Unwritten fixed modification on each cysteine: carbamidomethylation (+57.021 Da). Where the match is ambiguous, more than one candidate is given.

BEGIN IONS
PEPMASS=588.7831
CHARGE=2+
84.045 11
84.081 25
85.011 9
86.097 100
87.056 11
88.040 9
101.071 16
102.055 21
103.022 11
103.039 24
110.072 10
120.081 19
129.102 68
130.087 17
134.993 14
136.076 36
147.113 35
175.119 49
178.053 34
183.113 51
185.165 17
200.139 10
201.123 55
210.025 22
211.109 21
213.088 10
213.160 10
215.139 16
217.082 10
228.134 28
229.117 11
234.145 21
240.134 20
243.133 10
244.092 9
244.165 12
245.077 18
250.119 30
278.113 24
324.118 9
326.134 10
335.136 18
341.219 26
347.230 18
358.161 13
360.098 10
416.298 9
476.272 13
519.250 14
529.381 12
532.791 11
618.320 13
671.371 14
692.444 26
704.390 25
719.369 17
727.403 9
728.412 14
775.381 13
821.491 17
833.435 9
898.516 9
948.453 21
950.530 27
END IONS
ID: EVDEDLELSK (confident, 99%)
Mods: none; Formula: C49H81N11O22; Precursor error: -3.5 ppm; Matched intensity: 38%; Backbone bonds with an ion: 6 of 9; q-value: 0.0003; Protein match: ATP-dependent clpX-like chaperone, mitochondrial (MCX1, P38323); Residues: 124-133; Precursor neutral mass: 1175.552 Da
Peak assignments: immonium E-18 (84.045); immonium K-17 (84.081); immonium L/I (86.097); immonium D (88.040); a1 (102.055); y1-18 (129.102); y1-17 (130.087); y1 (147.113); a2 (201.123); b2-18 (211.109); b2 (229.117); y2 (234.145); b3-18 (326.134); y3 (347.230); EDL internal (358.161); y4 (476.272); y6 (704.390); y8 (948.453)

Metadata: The study's record names Chlamydomonas reinhardtii and Saccharomyces cerevisiae. The sample: material: cell lysate; medium: full medium with 2% glucose; extract: GFP-Trap co-immunoprecipitation, on-bead tryptic digest. The peptides result from digestion with trypsin. The measurements were made on Q Exactive HF. Multiply charged fragments may be listed at their singly charged m/z, since the data were charge-deconvoluted.